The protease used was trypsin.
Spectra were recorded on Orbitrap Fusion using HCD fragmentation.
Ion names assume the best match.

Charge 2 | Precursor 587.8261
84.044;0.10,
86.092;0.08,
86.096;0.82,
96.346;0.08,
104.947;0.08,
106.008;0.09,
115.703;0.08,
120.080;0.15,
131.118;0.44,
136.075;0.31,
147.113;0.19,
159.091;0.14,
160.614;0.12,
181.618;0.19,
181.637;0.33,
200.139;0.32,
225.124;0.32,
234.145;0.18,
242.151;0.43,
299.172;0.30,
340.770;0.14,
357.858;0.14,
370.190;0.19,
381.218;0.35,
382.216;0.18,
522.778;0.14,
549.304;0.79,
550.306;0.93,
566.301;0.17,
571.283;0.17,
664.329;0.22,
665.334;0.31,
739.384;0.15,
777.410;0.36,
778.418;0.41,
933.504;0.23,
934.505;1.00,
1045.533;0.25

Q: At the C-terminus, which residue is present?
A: Lysine (K).

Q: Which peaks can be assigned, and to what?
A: 86.096: immonium L/I; 549.304: y5; 242.151: b2; 777.410: y7; 381.218: y3; 225.124: b2-NH3; 299.172: b3; 933.504: y9; 664.329: y6; 147.113: y1; 234.145: y2; 120.080: immonium F; 522.778: y10-NH3++; 84.044: immonium Q-NH3

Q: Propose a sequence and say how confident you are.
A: LQGVIDPAFSK
Posterior probability: 0.99

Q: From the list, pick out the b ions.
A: b2 and b3.